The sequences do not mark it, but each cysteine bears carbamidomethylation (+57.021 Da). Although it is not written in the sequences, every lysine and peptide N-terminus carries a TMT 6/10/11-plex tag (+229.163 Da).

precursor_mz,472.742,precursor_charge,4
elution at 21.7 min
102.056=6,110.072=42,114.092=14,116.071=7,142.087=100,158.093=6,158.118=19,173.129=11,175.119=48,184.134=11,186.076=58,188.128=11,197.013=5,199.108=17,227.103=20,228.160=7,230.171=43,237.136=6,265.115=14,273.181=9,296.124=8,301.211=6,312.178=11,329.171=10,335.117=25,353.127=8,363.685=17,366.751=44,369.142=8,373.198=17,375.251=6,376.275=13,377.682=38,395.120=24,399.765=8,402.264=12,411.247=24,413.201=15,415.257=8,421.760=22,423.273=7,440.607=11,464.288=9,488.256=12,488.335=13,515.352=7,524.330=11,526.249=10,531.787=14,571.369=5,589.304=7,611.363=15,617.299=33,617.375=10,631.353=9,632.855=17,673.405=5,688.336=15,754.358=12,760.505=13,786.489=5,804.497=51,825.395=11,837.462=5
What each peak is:
E immonium: 102.056
H immonium: 110.072
y1-NH3: 158.093
y1: 175.119
cleaved tag: 230.171
y2: 312.178
b4²⁺: 377.682
y3: 411.247
b5²⁺: 413.201
b2: 488.256
y4: 524.330
b7²⁺: 526.249
a3: 589.304
y5: 611.363
b3: 617.299
b4: 754.358
b5: 825.395
y7: 837.462
First choice: EEEHAPEPESIVHR
Probability correct: 99%
Modified residues: only the fixed ones
Matched intensity: 32%
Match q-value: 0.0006
Taxon: Mus musculus
Precursor neutral mass: 1886.939 Da
Residues whose order the peaks leave open: E1-E2, P6-E7, P8-E9

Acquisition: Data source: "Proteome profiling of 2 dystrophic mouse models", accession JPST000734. Organism(s): Mus musculus. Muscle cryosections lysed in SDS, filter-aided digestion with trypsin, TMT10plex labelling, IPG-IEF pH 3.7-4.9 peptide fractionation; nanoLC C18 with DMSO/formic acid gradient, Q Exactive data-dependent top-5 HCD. Sample conditions: strain: C57BL/6 background; material: tibialis anterior muscle; health: mixed: healthy and Duchenne muscular dystrophy models; time: 80 weeks of age; multiplexed genotypes: wild type, mdx, mdx52 (3 mice each); fraction: IEF fraction 53. Enzymatic digestion was performed using trypsin. Acquisition: HCD on Q Exactive.